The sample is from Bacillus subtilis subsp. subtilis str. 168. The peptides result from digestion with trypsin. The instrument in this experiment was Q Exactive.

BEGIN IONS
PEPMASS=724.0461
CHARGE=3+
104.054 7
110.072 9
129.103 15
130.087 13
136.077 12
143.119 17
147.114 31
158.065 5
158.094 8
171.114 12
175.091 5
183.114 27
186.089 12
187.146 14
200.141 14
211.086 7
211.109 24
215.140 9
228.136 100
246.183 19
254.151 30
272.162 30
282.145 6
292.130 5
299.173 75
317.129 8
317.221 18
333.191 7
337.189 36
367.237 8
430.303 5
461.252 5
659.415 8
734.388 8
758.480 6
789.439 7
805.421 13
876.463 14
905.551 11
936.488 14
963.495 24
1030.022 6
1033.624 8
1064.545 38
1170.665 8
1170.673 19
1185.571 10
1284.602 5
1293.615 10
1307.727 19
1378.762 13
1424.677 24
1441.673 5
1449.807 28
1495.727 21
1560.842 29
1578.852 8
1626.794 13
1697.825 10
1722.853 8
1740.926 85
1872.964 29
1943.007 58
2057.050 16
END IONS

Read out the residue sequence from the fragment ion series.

The precursor ion (m/z 724.0461, charge 3+) has a neutral mass of 2169.116 Da.

The y ladder begins at 19.018 (water plus a proton) and is read from the C-terminus:
y1 147.114: +128.096 = K
y2 246.183: +99.069 = V
y3 317.221: +71.038 = A
y4 430.303: +113.082 = L/I
y 659.415: +229.112 = possibly Q + T (order not shown)
y 758.480: +99.065 = V
y 905.551: +147.071 = F
y 1170.665: +265.114 = possibly H + Q (order not shown)
y 1307.727: +137.062 = H
y 1378.762: +71.035 = A
y 1449.807: +71.045 = A
y 1740.926: +291.119 = possibly Q + Y (order not shown)
y 1943.007: +202.081 = possibly A + M, or C + V, or T + T (order not shown)
y 2057.050: +114.043 = N
Step from the last y ion to MH+: 113.07 = L/I

The b series goes from the N-terminus, and its starting value is a proton (1.007):
b2 228.136: +227.129 = possibly A + R, or L/I + N, or Q + V (order not shown)
b3 299.173: +71.037 = A

Given the precursor mass, the b ion at 299.173 and the y ion at 1740.926 break bonds that are 131.03 apart: M

Partial sequence: LNAM(291.119 Da)AAH(265.114 Da)FV(229.112 Da)LAVK. Any L could be I.

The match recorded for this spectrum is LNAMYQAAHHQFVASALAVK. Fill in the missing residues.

- YQ: calculated 291.122, observed 291.119
- HQ: calculated 265.117, observed 265.114
- ASA: calculated 229.106, observed 229.112
Peptide mass: 2169.115 Da (calculated).

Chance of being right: 0.99
Annotation:
- 104.054: imm(M)
- 110.072: imm(H)
- 129.103: y1-H2O
- 130.087: y1-NH3
- 136.077: imm(Y)
- 143.119: internal-VA-CO
- 147.114: y1
- 158.094: internal-NA-CO
- 171.114: internal-VA
- 186.089: internal-NA
- 200.141: a2
- 211.109: b2-NH3
- 228.136: b2
- 246.183: y2
- 254.151: internal-SAL-H2O
- 272.162: internal-SAL
- 282.145: b3-NH3
- 292.130: internal-YQ
- 299.173: b3
- 317.129: internal-NAM
- 317.221: y3
- 430.303: y4
- 659.415: y7
- 758.480: y8
- 789.439: y15^2
- 905.551: y9
- 936.488: y17^2
- 963.495: y18-NH3^2
- 1170.665: y11
- 1307.727: y12
- 1378.762: y13
- 1449.807: y14
- 1560.842: y15-NH3
- 1740.926: y16
- 1943.007: y18
- 2057.050: y19